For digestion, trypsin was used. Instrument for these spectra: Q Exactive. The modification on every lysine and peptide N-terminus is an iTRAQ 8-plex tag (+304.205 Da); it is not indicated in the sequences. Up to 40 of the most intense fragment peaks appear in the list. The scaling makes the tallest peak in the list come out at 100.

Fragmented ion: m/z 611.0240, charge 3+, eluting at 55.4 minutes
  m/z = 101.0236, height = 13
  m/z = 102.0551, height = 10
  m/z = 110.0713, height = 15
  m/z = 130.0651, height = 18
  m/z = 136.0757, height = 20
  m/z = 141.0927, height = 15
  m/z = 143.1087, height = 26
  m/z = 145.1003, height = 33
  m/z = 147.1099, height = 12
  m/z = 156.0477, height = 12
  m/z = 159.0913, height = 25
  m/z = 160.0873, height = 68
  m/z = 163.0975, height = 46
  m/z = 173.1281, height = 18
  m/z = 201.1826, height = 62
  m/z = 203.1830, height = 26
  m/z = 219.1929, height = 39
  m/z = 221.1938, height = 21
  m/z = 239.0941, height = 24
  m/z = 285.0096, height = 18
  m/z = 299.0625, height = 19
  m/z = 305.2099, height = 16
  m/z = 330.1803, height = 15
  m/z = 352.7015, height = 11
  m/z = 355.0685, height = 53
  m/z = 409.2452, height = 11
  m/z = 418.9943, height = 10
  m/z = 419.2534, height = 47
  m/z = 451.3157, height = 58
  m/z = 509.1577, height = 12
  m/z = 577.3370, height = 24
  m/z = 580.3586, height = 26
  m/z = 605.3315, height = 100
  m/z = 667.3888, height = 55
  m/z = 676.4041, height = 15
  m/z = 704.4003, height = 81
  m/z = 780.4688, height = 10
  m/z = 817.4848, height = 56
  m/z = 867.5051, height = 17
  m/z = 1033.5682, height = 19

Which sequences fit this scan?
NWVLFSLSEK, firm, 99%

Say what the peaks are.
ion	m/z
imm. E	102.0551
imm. W	159.0913
tag ion	305.2099
b1	419.2534
y1	451.3157
a2	577.3370
y2	580.3586
b2	605.3315
y3	667.3888
a3	676.4041
b3	704.4003
y4	780.4688
b4	817.4848
y5	867.5051
b6-18	1033.5682

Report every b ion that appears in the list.
b1, b2, b3 and b4.

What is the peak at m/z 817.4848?
Ion: b4. m/z: 817.4848. Corresponds to the first 4 residues (NWVL), charge 1+.